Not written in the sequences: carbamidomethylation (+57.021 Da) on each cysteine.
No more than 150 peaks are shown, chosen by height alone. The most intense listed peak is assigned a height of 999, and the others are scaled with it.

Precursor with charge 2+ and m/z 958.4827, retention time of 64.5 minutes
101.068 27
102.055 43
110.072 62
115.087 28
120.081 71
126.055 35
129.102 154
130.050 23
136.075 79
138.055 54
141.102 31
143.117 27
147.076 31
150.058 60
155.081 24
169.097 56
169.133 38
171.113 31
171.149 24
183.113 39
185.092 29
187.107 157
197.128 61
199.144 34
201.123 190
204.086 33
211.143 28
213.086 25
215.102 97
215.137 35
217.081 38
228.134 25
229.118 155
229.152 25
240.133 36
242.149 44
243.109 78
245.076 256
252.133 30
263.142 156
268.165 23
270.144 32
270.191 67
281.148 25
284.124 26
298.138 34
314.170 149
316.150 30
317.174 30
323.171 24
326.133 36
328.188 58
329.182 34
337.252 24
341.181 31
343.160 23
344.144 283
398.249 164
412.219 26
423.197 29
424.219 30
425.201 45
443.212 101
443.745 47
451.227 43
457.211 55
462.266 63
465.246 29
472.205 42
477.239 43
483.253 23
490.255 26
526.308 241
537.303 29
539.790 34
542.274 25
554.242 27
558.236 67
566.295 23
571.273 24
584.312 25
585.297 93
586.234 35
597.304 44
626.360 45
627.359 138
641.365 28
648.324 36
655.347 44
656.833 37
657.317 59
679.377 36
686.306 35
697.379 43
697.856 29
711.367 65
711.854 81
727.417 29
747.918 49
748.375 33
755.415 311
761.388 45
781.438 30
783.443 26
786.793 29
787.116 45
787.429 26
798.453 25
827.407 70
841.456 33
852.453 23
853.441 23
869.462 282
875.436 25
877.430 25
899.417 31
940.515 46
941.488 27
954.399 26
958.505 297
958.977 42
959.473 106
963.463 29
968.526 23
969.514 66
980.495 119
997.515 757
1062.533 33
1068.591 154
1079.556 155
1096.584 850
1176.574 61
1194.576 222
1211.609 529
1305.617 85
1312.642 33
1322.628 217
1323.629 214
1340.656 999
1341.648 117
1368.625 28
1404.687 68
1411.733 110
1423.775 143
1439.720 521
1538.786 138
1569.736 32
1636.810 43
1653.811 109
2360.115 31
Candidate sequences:
1) RLQQTQNQVDEVVDIM (99%)
Molecular formula: C79H134N24O29S | Calculated monoisotopic mass: 1914.9469 Da | Precursor error: +2.0 ppm | Explained intensity: 69% | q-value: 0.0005 | Organism: Mus musculus | Measured neutral mass: 1914.951 Da | Stretches of unproven order: R1-L2
Ions assigned: immonium E = 102.055, y1 = 150.058, int(VV-CO) = 171.149, int(VD-CO) = 187.107, int(VV) = 199.144, int(EV-CO) = 201.123, int(VD) = 215.102, int(DE-CO) = 217.081, int(QV) = 228.134, int(EV) = 229.118, int(LQ) = 242.149, int(QN) = 243.109, int(DE) = 245.076, y2 = 263.142, b2 = 270.191, int(VVD) = 314.170, int(VDE-H2O) = 326.133, int(EVV) = 328.188, int(QVD) = 343.160, int(VDE) = 344.144, b3 = 398.249, int(VDEV) = 443.212, int(QVDE) = 472.205, y4 = 477.239, b8-H2O++ = 490.255, b4 = 526.308, b9-H2O++ = 539.790, b10-H2O++ = 597.304, b5 = 627.359, b12-H2O++ = 711.367, b12-NH3++ = 711.854, a6 = 727.417, b6 = 755.415, b13-NH3++ = 761.388, b14++ = 827.407, a7 = 841.456, b7 = 869.462, b15-NH3++ = 875.436, a8 = 969.514, b8-NH3 = 980.495, b8 = 997.515, a9 = 1068.591, b9-NH3 = 1079.556, b9 = 1096.584, b10-NH3 = 1194.576, b10 = 1211.609, b11-H2O = 1322.628, b11-H2O M+1 = 1323.629, b11 = 1340.656, b11 M+1 = 1341.648, a12 = 1411.733, b12 = 1439.720, b13 = 1538.786, b14 = 1653.811

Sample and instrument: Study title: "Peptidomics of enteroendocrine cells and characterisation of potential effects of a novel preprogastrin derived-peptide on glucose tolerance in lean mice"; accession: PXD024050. The sample was obtained from Mus musculus. No protease step here; the peptides were measured undigested. Instrument of acquisition: Q Exactive.